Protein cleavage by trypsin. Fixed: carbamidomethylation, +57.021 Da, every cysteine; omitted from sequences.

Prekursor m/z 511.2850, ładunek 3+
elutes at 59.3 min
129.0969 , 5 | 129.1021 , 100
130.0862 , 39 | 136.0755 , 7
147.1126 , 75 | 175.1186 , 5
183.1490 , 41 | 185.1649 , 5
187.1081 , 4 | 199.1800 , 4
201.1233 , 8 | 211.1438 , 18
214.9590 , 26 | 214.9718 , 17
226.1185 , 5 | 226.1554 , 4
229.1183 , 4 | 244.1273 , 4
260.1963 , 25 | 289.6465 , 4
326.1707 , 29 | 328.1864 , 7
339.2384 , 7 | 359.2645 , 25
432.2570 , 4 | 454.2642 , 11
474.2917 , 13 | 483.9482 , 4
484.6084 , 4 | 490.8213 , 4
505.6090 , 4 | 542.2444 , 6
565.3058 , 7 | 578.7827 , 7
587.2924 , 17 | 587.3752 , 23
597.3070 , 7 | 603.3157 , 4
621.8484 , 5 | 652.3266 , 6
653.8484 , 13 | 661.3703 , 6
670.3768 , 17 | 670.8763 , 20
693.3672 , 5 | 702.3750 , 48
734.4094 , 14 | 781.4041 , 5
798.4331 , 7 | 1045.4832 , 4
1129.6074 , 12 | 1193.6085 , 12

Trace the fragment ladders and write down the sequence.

The precursor's neutral mass is 1530.833 Da, given m/z 511.2850 and charge 3+.

In the y series, reading runs from the C-terminus and begins at water plus a proton (19.018):
y1 147.1126: +128.0948 = K
y2 260.1963: +113.0837 = L/I
y3 359.2645: +99.0682 = V
y4 474.2917: +115.0272 = D
y5 587.3752: +113.0835 = L/I
y6 734.4094: +147.0342 = M(+15.99)
y? 1193.6085: +459.1991 = unidentified residues
Taking the last y ion from MH+ leaves 338.23 = unidentified residues

b series, N-terminal residue first, counted from a proton (1.007):
b2 226.1554: +225.1481 = a gap consistent with K + P
b3 339.2384: +113.0830 = L/I
b4 454.2642: +115.0258 = D
b? 798.4331: +344.1689 = unidentified residues

Reading, N- to C-terminus: (225.1481 Da)LD(344.1689 Da)M(+15.99)LDVLK (unresolved stretches are given as masses). I and L are not distinguished.

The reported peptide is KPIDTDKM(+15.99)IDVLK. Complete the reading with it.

- KP: calculated 225.148, observed 225.1481
- TDK: calculated 344.170, observed 344.1689
Peptide mass: 1530.833 Da (calculated).

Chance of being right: 0.99
Fragment assignments: 129.1021 -> y1-H2O | 130.0862 -> y1-NH3 | 147.1126 -> y1 | 183.1490 -> int. PI-CO | 201.1233 -> int. ID-CO | 211.1438 -> int. PI | 226.1554 -> b2 | 229.1183 -> int. ID | 244.1273 -> int. DK | 260.1963 -> y2 | 326.1707 -> int. PID | 328.1864 -> int. IDV | 339.2384 -> b3 | 359.2645 -> y3 | 454.2642 -> b4 | 474.2917 -> y4 | 505.6090 -> p-NH3^3 | 542.2444 -> int. PIDTD | 565.3058 -> y10-CH4SO^2 | 578.7827 -> b10-NH3^2 | 587.2924 -> b10^2 | 587.3752 -> y5 | 597.3070 -> y10^2 | 621.8484 -> y11-CH4SO^2 | 652.3266 -> b6-H2O | 653.8484 -> y11^2 | 670.3768 -> y12-CH4SO^2 | 670.8763 -> y12-CH4SO^2 13C | 693.3672 -> b12^2 | 702.3750 -> y12^2 | 734.4094 -> y6 | 781.4041 -> b7-NH3 | 798.4331 -> b7 | 1129.6074 -> y10-CH4SO | 1193.6085 -> y10